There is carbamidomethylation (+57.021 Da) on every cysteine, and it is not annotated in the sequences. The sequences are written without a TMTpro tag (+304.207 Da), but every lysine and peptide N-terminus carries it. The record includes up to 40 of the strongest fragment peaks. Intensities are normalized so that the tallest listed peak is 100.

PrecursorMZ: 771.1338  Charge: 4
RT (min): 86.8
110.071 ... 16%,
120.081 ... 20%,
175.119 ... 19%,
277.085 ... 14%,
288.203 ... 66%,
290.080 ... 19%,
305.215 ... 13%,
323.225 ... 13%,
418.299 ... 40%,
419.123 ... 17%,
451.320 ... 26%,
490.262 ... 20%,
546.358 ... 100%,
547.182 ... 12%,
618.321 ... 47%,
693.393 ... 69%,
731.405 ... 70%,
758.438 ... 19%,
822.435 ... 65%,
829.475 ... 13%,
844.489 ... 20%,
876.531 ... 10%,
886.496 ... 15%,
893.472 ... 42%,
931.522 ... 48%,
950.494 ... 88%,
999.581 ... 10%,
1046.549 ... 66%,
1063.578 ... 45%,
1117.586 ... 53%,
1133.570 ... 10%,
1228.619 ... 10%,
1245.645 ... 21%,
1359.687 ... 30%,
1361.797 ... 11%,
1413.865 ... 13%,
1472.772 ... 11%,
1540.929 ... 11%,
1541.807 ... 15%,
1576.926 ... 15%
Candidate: LQM[Oxidation]EAGLCEEQLNQADSLLQSDIR, probability 0.99
Mods: oxidation on M3
Elemental formula: C121[13C]7H214N34[15N]2O47S2
Precursor error: -0.6 ppm
Intensity explained: 87%
Protein match: Plectin (Plec, A0A0G2K5T2)
Location: 606-629
Protein's organism: Rattus norvegicus
Stretches of unproven order: C8-Q11, S21-D22
Peak labels:
175.119: y1
277.085: M[Oxidation]E internal
288.203: y2
290.080: CE internal
305.215: tag ion
418.299: b1
419.123: CEE internal
490.262: y4
546.358: b2
547.182: CEEQ internal
618.321: y5
693.393: b3
731.405: y6
758.438: b4-CH4SO
822.435: b4
829.475: b5-CH4SO
844.489: y7
886.496: b6-CH4SO
893.472: b5
931.522: y8
950.494: b6
999.581: b7-CH4SO
1046.549: y9
1063.578: b7
1117.586: y10
1228.619: y11-NH3
1245.645: y11
1359.687: y12
1472.772: y13

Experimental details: Species sampled: Rattus norvegicus. Sample details: material: hippocampus; time: aged (70 weeks old at start); tmt mix: ethanol gavage and water gavage rats; fraction: 16. Proteolytic enzyme: trypsin. Note that the instrument was Q Exactive HF.